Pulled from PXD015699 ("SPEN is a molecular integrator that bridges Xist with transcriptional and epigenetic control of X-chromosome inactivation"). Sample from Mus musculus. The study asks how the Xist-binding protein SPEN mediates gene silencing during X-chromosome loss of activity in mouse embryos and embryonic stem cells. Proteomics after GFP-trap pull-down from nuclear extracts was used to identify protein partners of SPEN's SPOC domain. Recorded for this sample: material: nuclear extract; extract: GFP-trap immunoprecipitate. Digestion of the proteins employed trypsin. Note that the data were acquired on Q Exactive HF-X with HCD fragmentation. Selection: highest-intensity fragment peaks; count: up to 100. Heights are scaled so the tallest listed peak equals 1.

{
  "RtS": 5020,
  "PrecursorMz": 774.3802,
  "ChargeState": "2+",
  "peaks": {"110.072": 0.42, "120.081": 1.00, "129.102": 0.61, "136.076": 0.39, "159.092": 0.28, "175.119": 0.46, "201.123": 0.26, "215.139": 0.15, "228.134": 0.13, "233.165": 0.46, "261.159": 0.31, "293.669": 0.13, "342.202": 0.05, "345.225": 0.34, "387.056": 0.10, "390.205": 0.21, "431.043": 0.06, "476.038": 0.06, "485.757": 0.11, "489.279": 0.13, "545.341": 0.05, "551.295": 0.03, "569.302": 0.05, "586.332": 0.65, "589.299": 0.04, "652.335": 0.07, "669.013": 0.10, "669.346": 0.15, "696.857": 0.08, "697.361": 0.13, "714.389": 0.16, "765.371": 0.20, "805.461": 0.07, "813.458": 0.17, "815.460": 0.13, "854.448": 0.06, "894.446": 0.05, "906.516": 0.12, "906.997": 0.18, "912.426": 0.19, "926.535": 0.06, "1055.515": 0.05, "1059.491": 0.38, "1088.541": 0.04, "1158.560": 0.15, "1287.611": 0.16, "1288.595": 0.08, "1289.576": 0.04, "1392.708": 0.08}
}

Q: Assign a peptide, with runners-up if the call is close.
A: FLEVFMETQTFR (99%)

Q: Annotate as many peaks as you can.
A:
- F immonium, 120.081
- y1, 175.119
- a2, 233.165
- b2, 261.159
- int(LEV), 342.202
- b3, 390.205
- b4, 489.279
- y4, 551.295
- y5, 652.335
- p-H2O^2+, 765.371
- y7, 912.426
- y8, 1059.491
- y9, 1158.560
- y10, 1287.611

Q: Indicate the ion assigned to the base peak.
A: The signal at m/z 120.081 is annotated F immonium: the immonium ion of phenylalanine.

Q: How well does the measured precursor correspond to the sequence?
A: The mass error is -2.0 ppm, as the calculated m/z is 774.3818.